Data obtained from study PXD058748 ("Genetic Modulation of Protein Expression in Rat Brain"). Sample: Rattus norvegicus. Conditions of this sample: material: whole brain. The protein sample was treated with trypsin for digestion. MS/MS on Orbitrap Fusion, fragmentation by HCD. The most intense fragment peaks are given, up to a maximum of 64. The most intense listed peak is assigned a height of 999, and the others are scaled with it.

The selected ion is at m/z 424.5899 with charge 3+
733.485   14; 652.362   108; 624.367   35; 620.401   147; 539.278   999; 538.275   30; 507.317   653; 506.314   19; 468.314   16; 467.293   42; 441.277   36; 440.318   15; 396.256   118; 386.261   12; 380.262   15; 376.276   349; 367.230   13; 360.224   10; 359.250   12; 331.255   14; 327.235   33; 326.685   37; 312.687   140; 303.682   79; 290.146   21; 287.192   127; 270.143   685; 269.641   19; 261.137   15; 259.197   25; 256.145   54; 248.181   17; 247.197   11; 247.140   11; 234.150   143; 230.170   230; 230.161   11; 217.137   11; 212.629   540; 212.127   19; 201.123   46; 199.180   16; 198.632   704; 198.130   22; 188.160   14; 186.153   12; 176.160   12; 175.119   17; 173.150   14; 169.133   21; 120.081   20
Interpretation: [TMT6plex]-GHDLIMK[TMT6plex] (confidence 0.99)
Theoretical neutral mass: 1270.7473 Da; Precursor mass error: +0.4 ppm; Explained intensity: 71%; Bonds covered: 6 of 6; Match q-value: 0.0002; Protein: DnaJ (Hsp40) homolog, subfamily A, member 4 (Dnaja4, Q4QR73); Location: 414-420; Protein's organism: Rattus norvegicus; Precursor neutral mass: 1270.748 Da; Residues the ladder does not order: none
Matched peaks: 539.278 b3 | 270.143 b3++ | 507.317 y2 | 212.629 b2++ | 376.276 y1 | 230.170 tag ion | 620.401 y3 | 287.192 b1 | 396.256 a2 | 652.362 b4 | 326.685 b4++ | 624.367 a4 | 259.197 a1 | 261.137 b3-H2O++ | 733.485 y4 | 359.250 y1-NH3